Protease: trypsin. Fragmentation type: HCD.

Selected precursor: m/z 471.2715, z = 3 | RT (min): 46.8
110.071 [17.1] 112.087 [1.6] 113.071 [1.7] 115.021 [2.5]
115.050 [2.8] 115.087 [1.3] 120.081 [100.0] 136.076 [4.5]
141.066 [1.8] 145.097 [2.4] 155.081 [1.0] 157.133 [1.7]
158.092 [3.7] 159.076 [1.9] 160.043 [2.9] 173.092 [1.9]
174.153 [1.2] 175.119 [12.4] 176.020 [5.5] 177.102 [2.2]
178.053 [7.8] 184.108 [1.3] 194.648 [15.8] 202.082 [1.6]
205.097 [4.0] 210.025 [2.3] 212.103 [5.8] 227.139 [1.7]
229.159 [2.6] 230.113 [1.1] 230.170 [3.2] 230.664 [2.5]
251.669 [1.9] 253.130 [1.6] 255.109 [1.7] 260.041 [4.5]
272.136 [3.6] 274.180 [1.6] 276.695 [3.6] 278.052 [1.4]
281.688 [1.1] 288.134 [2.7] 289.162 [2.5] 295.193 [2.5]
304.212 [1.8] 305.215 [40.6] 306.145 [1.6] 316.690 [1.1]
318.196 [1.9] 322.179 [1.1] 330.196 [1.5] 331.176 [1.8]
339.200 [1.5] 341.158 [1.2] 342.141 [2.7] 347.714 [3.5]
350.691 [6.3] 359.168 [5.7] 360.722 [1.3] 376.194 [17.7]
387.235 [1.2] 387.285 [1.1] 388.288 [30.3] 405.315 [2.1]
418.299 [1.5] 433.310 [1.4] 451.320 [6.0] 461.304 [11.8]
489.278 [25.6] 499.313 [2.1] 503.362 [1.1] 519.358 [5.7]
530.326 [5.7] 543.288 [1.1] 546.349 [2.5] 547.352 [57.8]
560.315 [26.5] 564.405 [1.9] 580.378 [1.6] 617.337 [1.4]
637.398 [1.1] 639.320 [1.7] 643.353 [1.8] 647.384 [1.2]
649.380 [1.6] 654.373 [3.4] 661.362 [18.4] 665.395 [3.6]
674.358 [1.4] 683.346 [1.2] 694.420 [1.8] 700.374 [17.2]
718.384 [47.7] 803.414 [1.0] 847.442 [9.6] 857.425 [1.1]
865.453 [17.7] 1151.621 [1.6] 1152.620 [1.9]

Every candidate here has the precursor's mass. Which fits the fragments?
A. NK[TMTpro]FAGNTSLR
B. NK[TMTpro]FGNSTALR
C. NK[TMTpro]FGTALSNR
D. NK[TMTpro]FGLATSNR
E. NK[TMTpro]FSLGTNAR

Candidate C. Ion types: b and y; matched: 8 for A, 9 for B, 13 for C, 11 for D and 8 for E.

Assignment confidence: 99%
Peak assignments:
120.081 → Imm-F
547.352 → b2
718.384 → y7
305.215 → tag ion
560.315 → y5
489.278 → y4
661.362 → y6
865.453 → y8
376.194 → y3
700.374 → y7-H2O
175.119 → y1
847.442 → y8-H2O
350.691 → y7-H2O++
212.103 → internal-GTA-H2O
519.358 → a2
359.168 → y3-NH3
530.326 → b2-NH3
205.097 → internal-FG
158.092 → y1-NH3
272.136 → y2-NH3
347.714 → b3++
288.134 → internal-FGT-H2O
289.162 → y2
145.097 → internal-TA-CO
177.102 → internal-FG-CO
173.092 → internal-TA
159.076 → internal-GT
141.066 → internal-GT-H2O
643.353 → y6-H2O
694.420 → b3
112.087 → Imm-R-NH3
306.145 → internal-FGT
649.380 → y9++
202.082 → internal-SN
580.378 → internal-K[TMTpro]F
274.180 → b2++
339.200 → b3-NH3++
543.288 → y5-NH3
230.113 → internal-GTA
322.179 → y6-H2O++
637.398 → internal-K[TMTpro]FG
155.081 → internal-TA-H2O